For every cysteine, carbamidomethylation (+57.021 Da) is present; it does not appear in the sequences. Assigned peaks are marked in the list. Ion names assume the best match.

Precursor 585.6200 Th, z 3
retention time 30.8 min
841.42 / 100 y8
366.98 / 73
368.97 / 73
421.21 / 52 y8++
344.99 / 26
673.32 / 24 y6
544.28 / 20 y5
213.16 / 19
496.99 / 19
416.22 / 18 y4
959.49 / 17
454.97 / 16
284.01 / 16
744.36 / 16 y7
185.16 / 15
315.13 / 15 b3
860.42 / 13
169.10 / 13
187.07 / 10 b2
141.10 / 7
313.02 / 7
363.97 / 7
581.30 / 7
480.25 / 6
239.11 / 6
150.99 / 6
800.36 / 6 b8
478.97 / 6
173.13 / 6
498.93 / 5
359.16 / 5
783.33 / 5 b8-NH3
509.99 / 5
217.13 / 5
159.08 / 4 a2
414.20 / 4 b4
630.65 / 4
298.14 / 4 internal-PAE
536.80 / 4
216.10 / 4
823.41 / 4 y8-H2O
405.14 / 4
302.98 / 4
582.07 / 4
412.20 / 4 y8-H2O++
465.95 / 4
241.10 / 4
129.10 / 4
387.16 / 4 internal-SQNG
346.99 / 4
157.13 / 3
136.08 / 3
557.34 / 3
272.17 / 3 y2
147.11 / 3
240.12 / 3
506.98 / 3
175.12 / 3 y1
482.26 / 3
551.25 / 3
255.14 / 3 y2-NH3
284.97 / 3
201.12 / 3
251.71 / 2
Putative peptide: GEQVSQNGLPAEQGSPR via the M+1 peak 0.90
Formula: C71H116N24O28
Calculated monoisotopic mass: 1752.8391 Da
Matched intensity: 40%
Measured neutral mass: 1753.838 Da (M+1 peak)

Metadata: The biological source of the sample is Homo sapiens. The digesting enzyme was trypsin. Fragmentation method: HCD.